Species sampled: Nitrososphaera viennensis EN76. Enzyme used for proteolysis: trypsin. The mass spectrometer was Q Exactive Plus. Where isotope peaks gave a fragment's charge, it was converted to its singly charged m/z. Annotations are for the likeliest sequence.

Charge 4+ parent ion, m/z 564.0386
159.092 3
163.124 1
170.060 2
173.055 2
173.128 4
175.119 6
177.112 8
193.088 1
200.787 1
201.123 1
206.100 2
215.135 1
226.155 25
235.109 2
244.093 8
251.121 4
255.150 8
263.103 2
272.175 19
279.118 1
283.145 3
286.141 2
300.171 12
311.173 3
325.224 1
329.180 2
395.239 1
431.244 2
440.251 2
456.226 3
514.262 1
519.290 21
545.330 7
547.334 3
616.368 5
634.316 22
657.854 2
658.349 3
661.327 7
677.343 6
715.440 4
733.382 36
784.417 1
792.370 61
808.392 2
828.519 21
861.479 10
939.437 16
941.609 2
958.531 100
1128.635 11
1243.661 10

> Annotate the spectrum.
| m/z | ion |
|---|---|
| 175.119 | y1+ |
| 519.290 | y5+ |
| 634.316 | y6+ |
| 733.382 | y7+ |
| 861.479 | y8+ |
| 431.244 | y8++ |
| 958.531 | y9+ |
| 1128.635 | y11+ |
| 1243.661 | y12+ |
| 657.854 | y13++ |
| 279.118 | b2+ |
| 677.343 | b5+ |
| 792.370 | b6+ |
| 939.437 | b7+ |
| 251.121 | a2+ |
| 173.055 | DG internal |
| 173.128 | SI-CO internal |
| 201.123 | SI internal |
| 226.155 | PK internal |
| 235.109 | DF-CO internal |
| 244.093 | ADG internal |
| 263.103 | DF internal |
| 286.141 | DGL internal |
| 325.224 | PKV internal |
| 440.251 | PKVD internal |
| 514.262 | RIED internal |

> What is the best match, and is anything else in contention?
1. MFRIEDFADGLPKVDGSSIR, probability 0.99

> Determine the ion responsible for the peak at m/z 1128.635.
You are looking at y11+ at m/z 1128.635, which corresponds to the last 11 residues (GLPKVDGSSIR), charge 1+.

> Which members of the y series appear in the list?
y1, y5, y6, y7, y8, y9, y11, y12 and y13.

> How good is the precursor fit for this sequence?
A theoretical m/z of 564.0388 puts the error at -0.3 ppm.